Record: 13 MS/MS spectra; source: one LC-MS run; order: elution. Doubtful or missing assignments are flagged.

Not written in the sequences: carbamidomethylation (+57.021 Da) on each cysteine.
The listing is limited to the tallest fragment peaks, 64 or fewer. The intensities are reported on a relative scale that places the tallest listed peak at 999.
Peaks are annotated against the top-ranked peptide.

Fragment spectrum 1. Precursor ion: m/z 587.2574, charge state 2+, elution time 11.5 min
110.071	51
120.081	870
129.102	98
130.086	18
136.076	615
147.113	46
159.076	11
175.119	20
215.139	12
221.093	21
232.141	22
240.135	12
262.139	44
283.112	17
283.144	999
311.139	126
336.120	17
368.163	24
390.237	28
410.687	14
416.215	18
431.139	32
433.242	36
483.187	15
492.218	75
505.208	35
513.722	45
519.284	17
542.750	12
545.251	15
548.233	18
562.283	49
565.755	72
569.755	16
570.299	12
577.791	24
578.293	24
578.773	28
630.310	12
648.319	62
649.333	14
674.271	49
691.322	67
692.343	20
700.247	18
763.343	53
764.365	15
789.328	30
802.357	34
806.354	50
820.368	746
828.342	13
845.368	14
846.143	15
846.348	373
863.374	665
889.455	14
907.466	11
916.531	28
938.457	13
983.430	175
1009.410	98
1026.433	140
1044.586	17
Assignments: 120.081 (imm. F), 129.102 (y1-H2O), 130.086 (y1-NH3), 136.076 (imm. Y), 147.113 (y1), 221.093 (internal YG), 262.139 (y2), 283.144 (a2), 311.139 (b2), 336.120 (internal YGD), 368.163 (b3), 416.215 (y3-NH3), 431.139 (internal GDEE), 433.242 (y3), 483.187 (b4), 513.722 (y8++), 545.251 (y4-NH3), 562.283 (y4), 691.322 (y5), 789.328 (y6-NH3), 806.354 (y6), 845.368 (y7-H2O), 846.348 (y7-NH3), 863.374 (y7), 1026.433 (y8)
Candidates, best first:
  FYGDEEK[Carbamyl]DK 0.90
Calculated mass: 1172.4986 Da
Bonds covered: 8 of 8
Stretches of unproven order: none

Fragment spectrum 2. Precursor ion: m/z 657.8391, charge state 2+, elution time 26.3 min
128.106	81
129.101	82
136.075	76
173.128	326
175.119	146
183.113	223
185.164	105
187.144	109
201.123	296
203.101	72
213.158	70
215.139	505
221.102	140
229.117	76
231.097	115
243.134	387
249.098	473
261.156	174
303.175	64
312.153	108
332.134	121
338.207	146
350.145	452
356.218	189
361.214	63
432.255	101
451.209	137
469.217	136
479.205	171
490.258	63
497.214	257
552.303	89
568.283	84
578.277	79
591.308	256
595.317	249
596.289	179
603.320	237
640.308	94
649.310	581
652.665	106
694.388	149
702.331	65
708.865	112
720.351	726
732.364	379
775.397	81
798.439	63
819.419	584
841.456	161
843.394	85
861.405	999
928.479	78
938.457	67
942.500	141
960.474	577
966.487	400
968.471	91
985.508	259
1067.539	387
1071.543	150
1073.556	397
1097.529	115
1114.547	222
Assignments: 129.101 (y1-H2O), 136.075 (imm. Y), 173.128 (a2), 183.113 (b2-H2O), 201.123 (b2), 261.156 (y3), 312.153 (b3-H2O), 432.255 (y4), 595.317 (y5), 694.388 (y6), 720.351 (b7), 841.456 (y7), 928.479 (y8), 968.471 (y9-NH3), 985.508 (y9), 1097.529 (y10-NH3), 1114.547 (y10)
Candidates, best first:
  VTEGSFVYK[Carbamyl]GGK 0.90
Calculated mass: 1313.6616 Da
Bonds covered: 8 of 11
Stretches of unproven order: V1-T2, G10-K12

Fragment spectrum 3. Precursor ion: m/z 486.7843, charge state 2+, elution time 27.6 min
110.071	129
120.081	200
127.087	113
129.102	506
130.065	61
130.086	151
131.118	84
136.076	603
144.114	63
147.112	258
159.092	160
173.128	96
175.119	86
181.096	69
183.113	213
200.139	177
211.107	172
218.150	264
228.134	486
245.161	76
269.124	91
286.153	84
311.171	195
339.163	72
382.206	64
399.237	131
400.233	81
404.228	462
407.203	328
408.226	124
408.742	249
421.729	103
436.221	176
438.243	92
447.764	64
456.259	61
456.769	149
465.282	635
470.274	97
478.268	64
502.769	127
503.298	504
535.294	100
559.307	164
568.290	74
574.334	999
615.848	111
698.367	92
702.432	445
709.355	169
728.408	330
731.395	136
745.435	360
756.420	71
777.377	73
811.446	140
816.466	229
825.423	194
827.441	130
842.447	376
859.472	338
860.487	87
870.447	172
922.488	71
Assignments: 129.102 (y1-H2O), 130.086 (y1-NH3), 147.112 (y1), 159.092 (imm. W), 200.139 (a2), 211.107 (b2-NH3), 218.150 (y2), 228.134 (b2), 286.153 (internal NK[Carbamyl]), 382.206 (b3-NH3), 399.237 (b3), 404.228 (y3), 421.729 (y7-NH3++), 456.259 (internal NK[Carbamyl]AV), 470.274 (b4), 478.268 (p-NH3++), 503.298 (y4), 574.334 (y5), 728.408 (y6-NH3), 745.435 (y6), 842.447 (y7-NH3), 859.472 (y7)
Candidates, best first:
  LNK[Carbamyl]AVWAK 0.90
Calculated mass: 971.5553 Da
Bonds covered: 7 of 7
Stretches of unproven order: none

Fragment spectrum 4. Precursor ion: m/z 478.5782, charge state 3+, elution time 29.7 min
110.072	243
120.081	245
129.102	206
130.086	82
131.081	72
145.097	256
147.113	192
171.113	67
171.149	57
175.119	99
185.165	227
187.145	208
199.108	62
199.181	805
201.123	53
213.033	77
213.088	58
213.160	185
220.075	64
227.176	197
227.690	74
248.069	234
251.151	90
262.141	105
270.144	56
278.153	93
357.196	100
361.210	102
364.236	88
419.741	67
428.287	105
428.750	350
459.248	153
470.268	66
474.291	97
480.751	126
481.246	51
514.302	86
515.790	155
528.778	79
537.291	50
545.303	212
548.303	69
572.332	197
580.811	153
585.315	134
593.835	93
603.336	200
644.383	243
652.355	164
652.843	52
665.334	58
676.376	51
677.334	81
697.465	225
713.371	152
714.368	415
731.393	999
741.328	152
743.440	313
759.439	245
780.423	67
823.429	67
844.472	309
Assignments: 110.072 (imm. H), 120.081 (imm. F), 129.102 (y1-H2O), 130.086 (y1-NH3), 147.113 (y1), 220.075 (a2), 248.069 (b2), 480.751 (y7++), 528.778 (y8-NH3++), 537.291 (y8++), 548.303 (y4), 585.315 (y9-NH3++), 593.835 (y9++), 665.334 (y10-NH3++), 823.429 (y6)
Candidates, best first:
  SCLLHQFTEK[Carbamyl]K 0.75

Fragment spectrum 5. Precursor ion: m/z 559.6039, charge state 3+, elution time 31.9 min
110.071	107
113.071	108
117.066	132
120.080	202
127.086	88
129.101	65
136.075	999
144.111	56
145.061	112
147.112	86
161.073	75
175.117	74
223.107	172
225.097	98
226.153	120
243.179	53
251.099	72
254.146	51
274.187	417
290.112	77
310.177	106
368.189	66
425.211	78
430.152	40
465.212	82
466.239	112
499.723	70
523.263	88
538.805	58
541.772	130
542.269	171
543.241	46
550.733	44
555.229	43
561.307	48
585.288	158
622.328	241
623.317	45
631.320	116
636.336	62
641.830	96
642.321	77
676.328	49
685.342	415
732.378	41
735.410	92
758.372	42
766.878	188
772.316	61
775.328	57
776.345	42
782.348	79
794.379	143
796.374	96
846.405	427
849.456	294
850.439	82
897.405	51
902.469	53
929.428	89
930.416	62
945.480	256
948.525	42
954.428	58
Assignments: 110.071 (imm. H), 117.066 (a2), 136.075 (imm. Y), 145.061 (b2), 175.117 (y1), 225.097 (internal SH), 274.187 (y2), 290.112 (b3-H2O), 425.211 (internal SLSH), 541.772 (y9++), 542.269 (y9++ iso1), 585.288 (y10++), 641.830 (y11++), 685.342 (y12++), 766.878 (y13++), 846.405 (y7), 945.480 (y8)
Candidates, best first:
  GSYSLSHVYT[Dehydrated]PNDVR 0.45
  GSYSLSHVYTPND[Dehydrated]VR 0.40

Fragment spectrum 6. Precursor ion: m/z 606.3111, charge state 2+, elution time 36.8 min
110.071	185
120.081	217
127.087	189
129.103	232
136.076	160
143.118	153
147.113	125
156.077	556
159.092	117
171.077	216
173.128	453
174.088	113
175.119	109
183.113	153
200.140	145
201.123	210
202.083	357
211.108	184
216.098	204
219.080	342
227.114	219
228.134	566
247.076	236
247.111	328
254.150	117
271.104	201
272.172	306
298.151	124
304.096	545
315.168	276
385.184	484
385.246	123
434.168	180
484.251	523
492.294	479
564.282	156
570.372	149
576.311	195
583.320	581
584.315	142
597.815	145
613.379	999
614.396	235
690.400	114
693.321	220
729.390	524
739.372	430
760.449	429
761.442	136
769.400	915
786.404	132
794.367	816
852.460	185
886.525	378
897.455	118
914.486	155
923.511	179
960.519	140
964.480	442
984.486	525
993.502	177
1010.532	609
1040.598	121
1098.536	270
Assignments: 120.081 (imm. F), 136.076 (imm. Y), 174.088 (a2), 175.119 (y1), 202.083 (b2), 271.104 (b3-H2O), 434.168 (b4-H2O), 613.379 (y5), 760.449 (y6), 923.511 (y7)
Candidates, best first:
  NSSYFPGK[Carbamyl]LR 0.90
Calculated mass: 1210.6095 Da
Bonds covered: 5 of 9
Stretches of unproven order: N1-S2, P6-L9

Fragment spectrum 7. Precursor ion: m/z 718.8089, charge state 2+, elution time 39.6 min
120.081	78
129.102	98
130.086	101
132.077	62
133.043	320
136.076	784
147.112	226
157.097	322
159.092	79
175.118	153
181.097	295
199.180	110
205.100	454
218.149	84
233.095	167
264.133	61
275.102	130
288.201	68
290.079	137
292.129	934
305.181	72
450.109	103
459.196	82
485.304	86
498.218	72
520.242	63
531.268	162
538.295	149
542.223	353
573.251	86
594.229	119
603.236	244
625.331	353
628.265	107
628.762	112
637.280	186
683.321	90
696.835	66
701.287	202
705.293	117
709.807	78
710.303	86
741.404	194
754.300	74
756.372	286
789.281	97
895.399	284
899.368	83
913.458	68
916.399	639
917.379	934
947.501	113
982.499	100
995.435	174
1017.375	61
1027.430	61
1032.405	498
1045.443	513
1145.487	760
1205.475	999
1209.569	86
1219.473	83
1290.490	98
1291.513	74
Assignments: 120.081 (imm. F), 129.102 (y1-H2O), 130.086 (y1-NH3), 133.043 (imm. C(cam)), 136.076 (imm. Y), 147.112 (y1), 218.149 (y2), 264.133 (a2), 275.102 (b2-NH3), 292.129 (b2), 305.181 (y3), 459.196 (y8++), 520.242 (b4), 573.251 (y10++), 628.265 (y11-H2O++), 628.762 (y11-NH3++), 637.280 (y11++), 683.321 (y6), 709.807 (p-H2O++), 710.303 (p-NH3++), 754.300 (b6), 899.368 (y8-H2O), 917.379 (y8), 1032.405 (y9), 1145.487 (y10), 1219.473 (b10), 1290.490 (b11)
Candidates, best first:
  YQIDPDACFSAK and a sodium ion in place of a proton (+21.982 Da), position not fixed by the fragments 0.90

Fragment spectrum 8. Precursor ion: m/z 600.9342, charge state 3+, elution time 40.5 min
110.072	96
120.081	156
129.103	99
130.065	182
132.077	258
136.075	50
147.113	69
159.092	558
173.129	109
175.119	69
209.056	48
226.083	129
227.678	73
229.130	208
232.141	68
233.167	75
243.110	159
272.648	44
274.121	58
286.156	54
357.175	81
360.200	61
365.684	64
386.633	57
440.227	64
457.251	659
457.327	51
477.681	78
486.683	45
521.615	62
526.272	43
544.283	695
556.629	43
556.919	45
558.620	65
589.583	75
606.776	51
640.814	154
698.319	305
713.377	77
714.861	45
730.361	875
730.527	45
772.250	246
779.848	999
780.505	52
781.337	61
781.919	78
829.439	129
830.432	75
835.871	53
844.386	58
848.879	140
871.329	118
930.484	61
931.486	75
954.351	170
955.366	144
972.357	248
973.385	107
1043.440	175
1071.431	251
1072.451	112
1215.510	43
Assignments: 136.075 (imm. Y), 159.092 (imm. W), 175.119 (y1), 226.083 (b2-NH3), 229.130 (y4++), 232.141 (y2), 243.110 (b2), 272.648 (y5++), 274.121 (internal WS), 286.156 (internal VW), 357.175 (y6-NH3++), 360.200 (y3), 365.684 (y6++), 440.227 (y4-NH3), 457.251 (y4), 526.272 (y5-H2O), 544.283 (y5), 640.814 (y11++), 698.319 (y12++), 730.361 (y6), 772.250 (b6), 779.848 (y13++), 829.439 (y7), 871.329 (b7), 930.484 (y8), 954.351 (b8-H2O), 972.357 (b8), 1043.440 (a9), 1071.431 (b9)
Candidates, best first:
  NQYDNDVTVWSPQGR, carrying a sodium ion in place of a proton (+21.982 Da) at an undetermined site 0.90

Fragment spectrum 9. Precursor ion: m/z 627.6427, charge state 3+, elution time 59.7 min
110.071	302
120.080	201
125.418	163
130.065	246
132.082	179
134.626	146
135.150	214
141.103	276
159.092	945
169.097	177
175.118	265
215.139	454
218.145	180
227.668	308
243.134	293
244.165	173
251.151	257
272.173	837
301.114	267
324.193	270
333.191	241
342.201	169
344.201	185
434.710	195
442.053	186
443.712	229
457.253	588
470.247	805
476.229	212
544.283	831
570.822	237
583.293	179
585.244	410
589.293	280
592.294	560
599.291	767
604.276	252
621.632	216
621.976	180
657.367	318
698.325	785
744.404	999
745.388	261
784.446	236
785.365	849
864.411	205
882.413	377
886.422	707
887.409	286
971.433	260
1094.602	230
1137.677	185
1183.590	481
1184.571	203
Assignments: 110.071 (imm. H), 120.080 (imm. F), 159.092 (imm. W), 175.118 (y1), 215.139 (internal IT), 251.151 (internal HI), 301.114 (b3), 333.191 (y3), 434.710 (y7-H2O++), 443.712 (y7++), 470.247 (y4), 583.293 (y10-H2O++), 585.244 (b5), 592.294 (y10++), 599.291 (y5), 621.632 (p-H2O+++), 621.976 (p-NH3+++), 698.325 (b6), 785.365 (y6), 864.411 (b8-H2O), 882.413 (b8), 886.422 (y7), 1183.590 (y10)
Candidates, best first:
  N[Deamidated]GQFHIPSITWEHTGR 0.98
Calculated mass: 1879.8965 Da
Bonds covered: 10 of 15
Stretches of unproven order: N1-Q3, F4-H5, P7-S8, T14-G15

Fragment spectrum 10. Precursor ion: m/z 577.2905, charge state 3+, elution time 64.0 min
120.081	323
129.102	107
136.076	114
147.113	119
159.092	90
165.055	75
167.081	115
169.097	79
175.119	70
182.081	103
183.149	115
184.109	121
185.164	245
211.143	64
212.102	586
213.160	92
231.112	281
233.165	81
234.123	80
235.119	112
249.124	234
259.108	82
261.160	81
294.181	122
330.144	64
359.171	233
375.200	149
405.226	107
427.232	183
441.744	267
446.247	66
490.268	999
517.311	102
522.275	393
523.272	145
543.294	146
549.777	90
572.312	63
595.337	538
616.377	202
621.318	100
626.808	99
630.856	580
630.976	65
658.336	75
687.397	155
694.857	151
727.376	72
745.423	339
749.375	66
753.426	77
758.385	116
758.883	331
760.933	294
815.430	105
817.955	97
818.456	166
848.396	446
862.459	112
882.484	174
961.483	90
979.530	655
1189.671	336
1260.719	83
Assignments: 120.081 (imm. F), 129.102 (y1-H2O), 147.113 (y1), 249.124 (a2), 259.108 (b2-H2O), 294.181 (y2), 330.144 (b3-H2O), 441.744 (b7++), 490.268 (b8++), 522.275 (y4), 549.777 (y9++), 626.808 (y10-NH3++), 727.376 (y12++), 848.396 (y7), 882.484 (b7), 961.483 (y8), 979.530 (b8)
Candidates, best first:
  EFALK[Carbamyl]HLPNDPMFK 0.80

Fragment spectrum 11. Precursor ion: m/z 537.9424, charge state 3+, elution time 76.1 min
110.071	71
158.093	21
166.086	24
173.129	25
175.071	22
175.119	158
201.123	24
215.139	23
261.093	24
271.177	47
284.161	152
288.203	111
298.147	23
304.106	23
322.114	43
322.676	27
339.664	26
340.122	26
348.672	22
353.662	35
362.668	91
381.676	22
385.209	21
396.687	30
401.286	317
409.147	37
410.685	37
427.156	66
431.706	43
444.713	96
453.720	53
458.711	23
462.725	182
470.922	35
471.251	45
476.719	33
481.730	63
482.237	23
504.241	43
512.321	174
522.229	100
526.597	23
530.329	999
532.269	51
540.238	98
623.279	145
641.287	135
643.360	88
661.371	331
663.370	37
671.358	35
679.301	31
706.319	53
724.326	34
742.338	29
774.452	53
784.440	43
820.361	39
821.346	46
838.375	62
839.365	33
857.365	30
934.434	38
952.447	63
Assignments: none made
Candidates, best first: no confident match

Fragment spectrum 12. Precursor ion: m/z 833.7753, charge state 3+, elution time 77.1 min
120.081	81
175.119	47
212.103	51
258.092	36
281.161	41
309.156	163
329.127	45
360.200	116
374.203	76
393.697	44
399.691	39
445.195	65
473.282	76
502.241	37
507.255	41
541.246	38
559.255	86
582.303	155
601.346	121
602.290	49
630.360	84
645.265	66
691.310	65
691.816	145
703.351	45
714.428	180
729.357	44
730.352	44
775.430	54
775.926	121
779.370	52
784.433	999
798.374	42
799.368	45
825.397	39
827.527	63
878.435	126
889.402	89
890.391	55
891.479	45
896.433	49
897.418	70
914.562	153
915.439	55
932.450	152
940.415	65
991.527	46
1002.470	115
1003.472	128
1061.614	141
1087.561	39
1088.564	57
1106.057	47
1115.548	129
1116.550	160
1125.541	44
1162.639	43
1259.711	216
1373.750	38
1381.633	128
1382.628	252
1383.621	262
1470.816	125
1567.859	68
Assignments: 120.081 (imm. F), 175.119 (y1), 212.103 (internal PN), 309.156 (internal PPN), 360.200 (y3), 374.203 (b3), 393.697 (b7-H2O++), 473.282 (y4), 507.255 (internal PPNPT), 559.255 (internal PMTTQ), 601.346 (y5), 602.290 (b5), 630.360 (y11++), 703.351 (b6), 714.428 (y6), 775.430 (y14-H2O++), 775.926 (y14-NH3++), 784.433 (y14++), 915.439 (b8-NH3), 932.450 (b8), 1061.614 (y9), 1259.711 (y11), 1373.750 (y12), 1470.816 (y13), 1567.859 (y14)
Candidates, best first:
  K[Carbamyl]TTPMTTQPPNPTFSLLQIGQR 0.75
  [Carbamyl]-KTTPMTTQPPNPTFSLLQIGQR 0.15

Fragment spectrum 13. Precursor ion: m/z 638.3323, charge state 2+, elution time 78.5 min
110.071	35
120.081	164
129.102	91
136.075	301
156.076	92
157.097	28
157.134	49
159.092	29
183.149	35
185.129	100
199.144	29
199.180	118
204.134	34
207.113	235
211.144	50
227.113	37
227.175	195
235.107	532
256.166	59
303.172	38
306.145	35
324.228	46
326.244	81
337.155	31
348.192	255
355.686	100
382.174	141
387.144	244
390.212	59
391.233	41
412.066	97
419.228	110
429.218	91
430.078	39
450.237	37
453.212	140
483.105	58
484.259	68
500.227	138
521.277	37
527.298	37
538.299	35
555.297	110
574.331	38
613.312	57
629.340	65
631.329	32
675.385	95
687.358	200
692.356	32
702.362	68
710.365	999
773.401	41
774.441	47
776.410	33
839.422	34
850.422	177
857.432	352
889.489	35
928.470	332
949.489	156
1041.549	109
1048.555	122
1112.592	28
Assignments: 110.071 (imm. H), 120.081 (imm. F), 136.075 (imm. Y), 156.076 (y1), 157.134 (internal AI-CO), 183.149 (internal PL-CO), 185.129 (internal AI), 199.180 (internal LI-CO), 207.113 (a2), 211.144 (internal PL), 227.113 (y2), 227.175 (internal LI), 235.107 (b2), 256.166 (internal AIA), 324.228 (internal PLI), 348.192 (b3), 355.686 (y6++), 387.144 (y3), 391.233 (a4), 419.228 (b4), 429.218 (y7++), 484.259 (internal PLIC), 500.227 (y4), 521.277 (y9++), 555.297 (internal PLICA), 613.312 (y5), 710.365 (y6), 857.432 (y7), 928.470 (y8), 1041.549 (y9), 1112.592 (y10)
Candidates, best first:
  YAIAFPLICAH 0.99
Calculated mass: 1274.6482 Da
Bonds covered: 10 of 10
Stretches of unproven order: none

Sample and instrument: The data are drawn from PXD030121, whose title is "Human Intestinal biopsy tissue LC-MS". The material is from Homo sapiens. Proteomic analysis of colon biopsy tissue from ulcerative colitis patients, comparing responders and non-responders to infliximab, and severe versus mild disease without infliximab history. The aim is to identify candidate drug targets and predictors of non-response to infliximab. Biopsy ground in liquid nitrogen, TCA/acetone precipitation, urea solubilisation, reduction/alkylation, trypsin digestion; EASY-nLC 1200 nanoflow LC, Orbitrap Exploris 480, label-free. Sample details: material: colon biopsy tissue; clinical group: severe ulcerative colitis; treatment: none (no infliximab history). Protease used: trypsin. For these measurements the instrument was Orbitrap Exploris 480 and fragmentation was done by HCD.